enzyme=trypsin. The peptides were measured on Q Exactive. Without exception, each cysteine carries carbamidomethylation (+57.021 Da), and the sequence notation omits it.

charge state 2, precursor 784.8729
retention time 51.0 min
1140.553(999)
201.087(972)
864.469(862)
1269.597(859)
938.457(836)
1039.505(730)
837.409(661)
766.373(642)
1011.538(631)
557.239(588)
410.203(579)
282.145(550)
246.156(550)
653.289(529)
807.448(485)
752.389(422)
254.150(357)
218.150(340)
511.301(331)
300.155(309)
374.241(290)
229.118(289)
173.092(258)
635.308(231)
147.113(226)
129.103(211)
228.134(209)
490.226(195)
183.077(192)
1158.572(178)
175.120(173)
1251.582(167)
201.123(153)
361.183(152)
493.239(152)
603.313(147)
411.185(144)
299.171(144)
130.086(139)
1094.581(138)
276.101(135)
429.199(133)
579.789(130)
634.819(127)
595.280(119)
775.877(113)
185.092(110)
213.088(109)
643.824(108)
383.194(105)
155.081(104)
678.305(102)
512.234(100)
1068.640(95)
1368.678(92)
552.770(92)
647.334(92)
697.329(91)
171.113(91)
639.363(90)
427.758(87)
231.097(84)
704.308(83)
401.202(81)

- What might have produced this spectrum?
  EAVETTTALYEDAR
Certainty: high

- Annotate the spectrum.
  1140.55 y10, 201.09 b2, 1269.60 y11, 938.46 y8, 1039.51 y9, 837.41 y7, 766.37 y6, 410.20 y7-H2O²⁺, 282.15 b3-H2O, 246.16 y2, 653.29 y5, 300.16 b3, 229.12 int. VE, 173.09 a2, 635.31 y11²⁺, 490.23 y4, 183.08 b2-H2O, 175.12 y1, 1251.58 y11-H2O, 201.12 int. VE-CO, 361.18 y3, 411.19 b4-H2O, 429.20 b4, 775.88 parent-H2O²⁺, 213.09 int. ET-H2O, 512.23 b5-H2O, 171.11 int. AV, 231.10 int. ET, 401.20 a4

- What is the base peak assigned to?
  The peak at m/z 1140.553 is y10: the last 10 residues (TTTALYEDAR), charge 1+.

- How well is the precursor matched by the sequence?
  The deviation from the calculated m/z of 784.8756 is -3.4 ppm.

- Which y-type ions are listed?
  y1, y2, y3, y4, y5, y6, y7, y8, y9, y10 and y11.

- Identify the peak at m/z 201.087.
  mz=201.087; ion=b2; description=the first 2 residues (EA), charge 1+